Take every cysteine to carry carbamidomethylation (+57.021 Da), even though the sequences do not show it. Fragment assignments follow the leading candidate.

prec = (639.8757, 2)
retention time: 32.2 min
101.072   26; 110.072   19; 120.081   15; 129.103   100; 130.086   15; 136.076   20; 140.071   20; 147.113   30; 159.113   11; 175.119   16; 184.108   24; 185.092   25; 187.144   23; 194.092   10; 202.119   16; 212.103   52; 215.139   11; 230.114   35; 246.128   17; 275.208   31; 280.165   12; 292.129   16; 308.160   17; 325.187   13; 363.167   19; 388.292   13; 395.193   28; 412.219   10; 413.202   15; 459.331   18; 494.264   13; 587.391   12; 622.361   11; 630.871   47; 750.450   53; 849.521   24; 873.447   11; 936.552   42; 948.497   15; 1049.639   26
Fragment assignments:
y1 +K 147.113
y2 +K 275.208
y3 +L 388.292
y4 +A 459.331
y5 +Q 587.391
y6 +Y 750.450
y7 +V 849.521
y8 +S 936.552
y9 +L 1049.639
b2 +QT 230.114
y1-H2O 129.103
y1-NH3 130.086
b2-H2O 212.103
b3-H2O 325.187
b4-H2O 412.219
b4-NH3 413.202
b8-H2O 873.447
a1 101.072
a2 202.119
p-H2O++ 630.871
int. TL-CO 187.144
int. TL 215.139
int. YQ 292.129
int. YQA 363.167
Y immonium 136.076
Peptide: QTLSVYQALKK [confident]
Molecular formula: C58H99N15O17; Calculated monoisotopic mass: 1277.7343 Da; Error: +2.0 ppm; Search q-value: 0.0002; Measured neutral mass: 1277.737 Da

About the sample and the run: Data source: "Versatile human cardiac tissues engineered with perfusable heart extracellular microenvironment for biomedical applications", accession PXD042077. The sample was taken from Sus scrofa domesticus. Sample conditions: material: decellularized heart extracellular matrix hydrogel. Digestion was done with trypsin. Instrument and fragmentation method: Q Exactive HF, HCD.